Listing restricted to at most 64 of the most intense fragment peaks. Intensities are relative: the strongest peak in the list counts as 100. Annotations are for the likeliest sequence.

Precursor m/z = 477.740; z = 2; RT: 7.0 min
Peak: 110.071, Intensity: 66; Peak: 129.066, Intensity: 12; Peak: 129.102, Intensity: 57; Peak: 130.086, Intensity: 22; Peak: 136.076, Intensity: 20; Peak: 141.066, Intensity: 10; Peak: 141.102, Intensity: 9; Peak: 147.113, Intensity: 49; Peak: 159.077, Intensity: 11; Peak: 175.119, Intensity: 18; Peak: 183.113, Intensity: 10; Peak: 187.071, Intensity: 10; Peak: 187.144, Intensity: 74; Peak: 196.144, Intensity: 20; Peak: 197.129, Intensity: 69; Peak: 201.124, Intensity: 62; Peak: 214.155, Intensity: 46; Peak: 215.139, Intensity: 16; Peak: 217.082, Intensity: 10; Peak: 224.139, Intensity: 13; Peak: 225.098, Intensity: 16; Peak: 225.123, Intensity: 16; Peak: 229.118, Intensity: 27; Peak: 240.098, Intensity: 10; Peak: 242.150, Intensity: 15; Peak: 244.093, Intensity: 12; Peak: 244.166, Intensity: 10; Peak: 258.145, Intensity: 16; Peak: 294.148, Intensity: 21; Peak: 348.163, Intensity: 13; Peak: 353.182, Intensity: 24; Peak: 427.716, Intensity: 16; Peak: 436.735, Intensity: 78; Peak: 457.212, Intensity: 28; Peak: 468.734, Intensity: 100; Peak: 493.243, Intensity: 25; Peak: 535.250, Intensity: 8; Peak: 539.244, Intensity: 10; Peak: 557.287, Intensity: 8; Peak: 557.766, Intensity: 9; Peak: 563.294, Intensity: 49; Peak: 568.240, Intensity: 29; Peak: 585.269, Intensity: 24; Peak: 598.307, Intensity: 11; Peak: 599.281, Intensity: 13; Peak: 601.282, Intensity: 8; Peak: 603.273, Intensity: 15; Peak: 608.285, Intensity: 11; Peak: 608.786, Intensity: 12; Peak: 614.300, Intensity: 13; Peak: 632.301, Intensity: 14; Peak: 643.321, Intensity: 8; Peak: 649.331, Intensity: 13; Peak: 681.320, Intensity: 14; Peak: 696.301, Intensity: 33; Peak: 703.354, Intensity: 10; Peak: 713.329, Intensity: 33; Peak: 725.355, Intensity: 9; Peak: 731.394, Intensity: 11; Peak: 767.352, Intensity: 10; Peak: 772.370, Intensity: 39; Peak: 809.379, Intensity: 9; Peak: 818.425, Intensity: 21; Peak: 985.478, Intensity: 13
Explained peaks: y1 = 147.113, y2 = 294.148, y3 = 457.212, y4 = 585.269, y5 = 713.329, b2 = 242.150, y1-H2O = 129.102, y1-NH3 = 130.086, y4-NH3 = 568.240, y5-CH4SO = 649.331, y5-NH3 = 696.301, y6-NH3 = 809.379, b2-H2O = 224.139, b2-NH3 = 225.123, b3-NH3 = 353.182, b5-H2O = 643.321, a2 = 214.155, p-H2O++ = 468.734, immonium Y = 136.076
Possible identities:
  QIQQYM(+15.99)K (confidence 99%)
Mods: oxidation on M6
Calculated mass: 953.4641 Da
Share of listed intensity explained: 38%
Observed mass: 953.465 Da

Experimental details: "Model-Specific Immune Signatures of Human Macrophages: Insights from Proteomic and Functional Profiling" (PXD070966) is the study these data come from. This one is from Homo sapiens. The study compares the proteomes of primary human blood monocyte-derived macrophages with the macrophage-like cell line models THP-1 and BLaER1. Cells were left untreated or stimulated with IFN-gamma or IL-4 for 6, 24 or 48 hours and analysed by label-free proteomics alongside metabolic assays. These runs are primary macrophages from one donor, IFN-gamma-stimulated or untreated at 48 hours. The sample: material: PBMC-derived macrophages; treatment: IFN-gamma; dose: 10 ng/mL; time: 48 h; medium: RPMI-1640 with 5% human serum and M-CSF. The proteins had been digested by trypsin. Precursors were fragmented using HCD; instrument: Orbitrap Exploris 480.